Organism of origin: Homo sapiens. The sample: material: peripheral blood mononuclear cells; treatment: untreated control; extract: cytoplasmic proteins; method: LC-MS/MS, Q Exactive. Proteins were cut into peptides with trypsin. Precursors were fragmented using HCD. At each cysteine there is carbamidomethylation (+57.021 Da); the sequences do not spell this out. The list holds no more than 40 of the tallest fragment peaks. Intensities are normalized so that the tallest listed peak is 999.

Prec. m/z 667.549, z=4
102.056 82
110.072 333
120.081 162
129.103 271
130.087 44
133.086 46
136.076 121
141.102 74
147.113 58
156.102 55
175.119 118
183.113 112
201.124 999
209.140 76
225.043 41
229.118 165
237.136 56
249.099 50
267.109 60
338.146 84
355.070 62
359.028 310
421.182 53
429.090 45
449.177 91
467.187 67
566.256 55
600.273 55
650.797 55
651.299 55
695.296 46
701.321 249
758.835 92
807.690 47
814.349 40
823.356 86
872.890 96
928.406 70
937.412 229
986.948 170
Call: DLEAEHVEVEDTTLNRCSCSFR
P(correct): 90%
Mods: only the fixed ones | Cleavages seen: 10 of 21 | Source protein: BolA-like protein 2 (BOLA2, Q9H3K6) | Position in protein: 15-36
Explained peaks: 175.119 y1 +R, 600.273 y9 2+, 650.797 y10 2+ +T, 701.321 y11 2+ +T, 758.835 y12 2+ +D, 823.356 y13 2+ +E, 872.890 y14 2+ +V, 937.412 y15 2+ +E, 986.948 y16 2+ +V, 229.118 b2 +DL, 695.296 b6, 814.349 y13-H2O 2+, 928.406 y15-H2O 2+, 201.124 a2, 209.140 internal HV-CO, 237.136 internal HV, 249.099 internal EH-H2O, 267.109 internal EH, 338.146 internal AEH, 467.187 internal EAEH, 102.056 imm(E), 110.072 imm(H), 120.081 imm(F), 651.299 y10 2+ iso1